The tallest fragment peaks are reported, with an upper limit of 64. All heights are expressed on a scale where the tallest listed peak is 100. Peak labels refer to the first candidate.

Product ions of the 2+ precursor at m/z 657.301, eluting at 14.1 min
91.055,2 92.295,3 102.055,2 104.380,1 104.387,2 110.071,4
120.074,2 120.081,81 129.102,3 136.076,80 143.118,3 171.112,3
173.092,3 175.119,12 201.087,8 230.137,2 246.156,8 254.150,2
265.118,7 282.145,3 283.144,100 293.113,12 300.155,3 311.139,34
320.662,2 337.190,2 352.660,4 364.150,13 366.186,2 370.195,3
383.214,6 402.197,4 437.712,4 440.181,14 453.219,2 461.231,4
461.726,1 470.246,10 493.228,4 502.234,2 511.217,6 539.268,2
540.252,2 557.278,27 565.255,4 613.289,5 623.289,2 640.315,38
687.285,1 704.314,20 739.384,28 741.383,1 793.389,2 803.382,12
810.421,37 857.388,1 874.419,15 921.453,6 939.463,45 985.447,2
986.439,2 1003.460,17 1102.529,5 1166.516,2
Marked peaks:
175.119 → y1
246.156 → y2
383.214 → y3
470.246 → y4
557.278 → y5
704.314 → y6
352.660 → y6++
803.382 → y7
402.197 → y7++
874.419 → y8
437.712 → y8++
1003.460 → y9
502.234 → y9++
1166.516 → y10
311.139 → b2
440.181 → b3
511.217 → b4
366.186 → y3-NH3
453.219 → y4-NH3
539.268 → y5-H2O
540.252 → y5-NH3
640.315 → y6-CH4SO
687.285 → y6-NH3
320.662 → y6-CH4SO++
739.384 → y7-CH4SO
370.195 → y7-CH4SO++
810.421 → y8-CH4SO
857.388 → y8-NH3
939.463 → y9-CH4SO
985.447 → y9-H2O
986.439 → y9-NH3
493.228 → y9-H2O++
1102.529 → y10-CH4SO
283.144 → a2
143.118 → internal AV-CO
171.112 → internal AV
173.092 → internal EA-CO
201.087 → internal EA
265.118 → internal YE-CO
282.145 → internal EAV-H2O
293.113 → internal YE
300.155 → internal EAV
364.150 → internal YEA
102.055 → imm E
110.071 → imm H
120.081 → imm F
136.076 → imm Y
Possible sequences:
1) FYEAVM(+15.99)SSHAR (firm, 99%)
Mods: oxidation on M6
Chemical formula: C57H84N16O18S
Monoisotopic mass: 1312.5870 Da
Intensity explained: 94%
Bond coverage: 10 of 10
Residues the ladder does not order: none

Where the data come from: Proteins were subjected to digestion with trypsin. Fragmentation used: HCD.